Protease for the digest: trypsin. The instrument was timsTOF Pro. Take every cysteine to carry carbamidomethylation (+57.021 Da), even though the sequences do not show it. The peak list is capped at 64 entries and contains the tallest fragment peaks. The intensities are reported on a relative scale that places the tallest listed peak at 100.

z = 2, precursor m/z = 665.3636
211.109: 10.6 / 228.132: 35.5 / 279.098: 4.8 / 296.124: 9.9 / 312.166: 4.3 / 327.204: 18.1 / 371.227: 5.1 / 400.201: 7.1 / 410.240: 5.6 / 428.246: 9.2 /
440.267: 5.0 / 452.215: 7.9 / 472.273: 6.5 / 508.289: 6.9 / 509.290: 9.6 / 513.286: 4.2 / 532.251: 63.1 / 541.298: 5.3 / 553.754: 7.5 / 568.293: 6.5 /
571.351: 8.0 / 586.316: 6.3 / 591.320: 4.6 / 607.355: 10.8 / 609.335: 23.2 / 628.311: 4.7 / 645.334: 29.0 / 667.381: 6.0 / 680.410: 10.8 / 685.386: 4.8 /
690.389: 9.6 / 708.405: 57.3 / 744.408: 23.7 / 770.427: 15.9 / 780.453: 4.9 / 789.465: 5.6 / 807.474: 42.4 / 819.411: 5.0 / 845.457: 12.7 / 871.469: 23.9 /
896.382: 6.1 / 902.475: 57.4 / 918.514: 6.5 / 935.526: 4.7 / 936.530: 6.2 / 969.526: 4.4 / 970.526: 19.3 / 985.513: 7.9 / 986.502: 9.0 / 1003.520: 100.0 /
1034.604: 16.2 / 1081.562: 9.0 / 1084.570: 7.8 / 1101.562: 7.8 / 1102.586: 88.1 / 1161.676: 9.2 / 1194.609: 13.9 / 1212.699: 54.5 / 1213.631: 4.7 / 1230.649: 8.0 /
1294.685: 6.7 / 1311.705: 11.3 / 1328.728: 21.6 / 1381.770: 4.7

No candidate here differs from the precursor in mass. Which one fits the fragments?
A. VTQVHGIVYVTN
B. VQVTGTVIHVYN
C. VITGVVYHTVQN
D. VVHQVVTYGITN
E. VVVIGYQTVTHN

VQVTGTVIHVYN, listed as B. The matched b and y ions number 4 for A, 16 for B, 3 for C, 1 for D and 1 for E.

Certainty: very strong
Fragment annotation: 211.109 (b2-NH3), 228.132 (b2), 279.098 (y2-NH3), 296.124 (y2), 327.204 (b3), 371.227 (internal GTVI), 400.201 (internal HVY), 410.240 (b4-H2O), 428.246 (b4), 509.290 (b10-NH3^2), 532.251 (y4), 586.316 (b6), 628.311 (y5-NH3), 645.334 (y5), 667.381 (b7-H2O), 685.386 (b7), 744.408 (y6), 780.453 (b8-H2O), 845.457 (y7), 902.475 (y8), 918.514 (b9-NH3), 935.526 (b9), 985.513 (y9-H2O), 986.502 (y9-NH3), 1003.520 (y9), 1034.604 (b10), 1084.570 (y10-H2O), 1102.586 (y10), 1213.631 (y11-NH3), 1230.649 (y11)